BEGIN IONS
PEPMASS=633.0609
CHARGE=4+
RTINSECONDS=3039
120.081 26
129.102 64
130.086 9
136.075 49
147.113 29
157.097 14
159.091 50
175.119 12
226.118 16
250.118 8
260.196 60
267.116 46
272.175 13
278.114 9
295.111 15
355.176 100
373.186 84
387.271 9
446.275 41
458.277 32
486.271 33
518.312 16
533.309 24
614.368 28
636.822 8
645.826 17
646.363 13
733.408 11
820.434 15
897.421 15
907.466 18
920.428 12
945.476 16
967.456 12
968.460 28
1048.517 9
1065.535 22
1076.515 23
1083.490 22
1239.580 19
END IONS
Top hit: GVAERTPSFMYPQGTSSSQMVLR
ID confidence: 99%
PTMs: none
Formula: C108H173N31O35S2
Calculated monoisotopic mass: 2528.2152 Da
Precursor error: -0.3 ppm
Intensity explained: 35%
Backbone bonds with an ion: 12 of 22
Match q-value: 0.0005
Protein: Neurofascin (Nfasc, Q810U3)
Taxon: Mus musculus
Labelled peaks: {"175.12": "y1+", "387.27": "y3+", "518.31": "y4+", "646.36": "y5+", "733.41": "y6+", "820.43": "y7+", "907.47": "y8+", "1065.54": "y10+", "645.83": "y12++", "157.10": "b2+", "945.48": "b9+", "1076.52": "b10+", "1239.58": "b11+", "1048.52": "y10-NH3+", "636.82": "y12-H2O++", "129.10": "a2+", "120.08": "Imm-F", "136.08": "Imm-Y"}

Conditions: Species listed for the study: Homo sapiens and Mus musculus. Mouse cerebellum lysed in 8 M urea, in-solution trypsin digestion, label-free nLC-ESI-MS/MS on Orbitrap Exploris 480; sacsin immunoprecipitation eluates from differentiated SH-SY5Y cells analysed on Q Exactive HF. Experimental condition: strain: C57BL/6; material: cerebellum; genotype: wild type; extract: whole tissue lysate (8 M urea); method: Orbitrap Exploris 480. Protein cleavage by trypsin. Fragmentation mode: HCD.